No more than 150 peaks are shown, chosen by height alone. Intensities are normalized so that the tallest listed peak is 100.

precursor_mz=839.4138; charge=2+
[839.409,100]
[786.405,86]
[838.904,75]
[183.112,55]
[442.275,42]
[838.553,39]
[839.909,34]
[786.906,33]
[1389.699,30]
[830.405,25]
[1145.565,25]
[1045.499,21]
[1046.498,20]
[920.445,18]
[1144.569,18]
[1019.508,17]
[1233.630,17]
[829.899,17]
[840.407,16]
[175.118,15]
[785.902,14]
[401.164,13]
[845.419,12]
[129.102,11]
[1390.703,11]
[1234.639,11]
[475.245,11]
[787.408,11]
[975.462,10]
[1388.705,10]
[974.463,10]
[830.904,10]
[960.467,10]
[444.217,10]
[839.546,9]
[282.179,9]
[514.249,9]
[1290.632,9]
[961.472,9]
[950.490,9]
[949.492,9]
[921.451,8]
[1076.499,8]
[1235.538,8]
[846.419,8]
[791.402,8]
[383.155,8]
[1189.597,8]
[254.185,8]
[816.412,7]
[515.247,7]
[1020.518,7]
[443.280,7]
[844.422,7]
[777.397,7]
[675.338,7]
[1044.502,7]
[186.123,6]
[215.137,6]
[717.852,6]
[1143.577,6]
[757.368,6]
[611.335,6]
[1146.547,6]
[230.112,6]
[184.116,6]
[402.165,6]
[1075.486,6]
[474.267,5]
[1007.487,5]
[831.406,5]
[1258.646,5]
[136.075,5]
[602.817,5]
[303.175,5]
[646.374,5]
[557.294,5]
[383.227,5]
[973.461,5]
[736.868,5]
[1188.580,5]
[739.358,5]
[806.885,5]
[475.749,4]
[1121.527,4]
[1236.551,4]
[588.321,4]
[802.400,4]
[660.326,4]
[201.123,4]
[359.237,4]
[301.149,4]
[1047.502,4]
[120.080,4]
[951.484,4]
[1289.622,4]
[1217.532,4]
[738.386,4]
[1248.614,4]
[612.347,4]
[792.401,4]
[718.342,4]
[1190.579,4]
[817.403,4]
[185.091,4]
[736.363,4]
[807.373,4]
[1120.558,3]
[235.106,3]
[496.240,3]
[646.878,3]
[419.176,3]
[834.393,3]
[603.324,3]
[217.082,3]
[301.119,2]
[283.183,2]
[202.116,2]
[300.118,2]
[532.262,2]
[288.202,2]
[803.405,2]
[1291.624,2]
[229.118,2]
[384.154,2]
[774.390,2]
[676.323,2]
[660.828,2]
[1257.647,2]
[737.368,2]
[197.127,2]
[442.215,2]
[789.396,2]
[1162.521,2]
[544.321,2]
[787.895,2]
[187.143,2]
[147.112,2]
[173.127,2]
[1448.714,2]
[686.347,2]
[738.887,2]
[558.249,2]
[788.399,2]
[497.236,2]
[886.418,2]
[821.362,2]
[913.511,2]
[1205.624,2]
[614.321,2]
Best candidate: [+57.0215]-TAAEGAISSYIHTGSR
Confidence: 0.35
Precursor neutral mass: 1676.813 Da
Fragment matches: 175.118: y1, 920.445: y8, 1007.487: y9, 1120.558: y10, 1248.614: y12, 1448.714: y14, 230.112: b2, 301.149: b3, 558.249: b6, 1121.527: b11, 816.412: y7-NH3, 202.116: a2, 830.405: precursor-H2O++, 839.409: precursor++, 136.075: immonium Y, 830.904: precursor-H2O++ 13C, 831.406: precursor-H2O++ 13C2, 839.909: precursor++ 13C, 840.407: precursor++ 13C2, 921.451: y8 13C

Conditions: Digested with trypsin. Instrument = Q Exactive; fragmentation = HCD.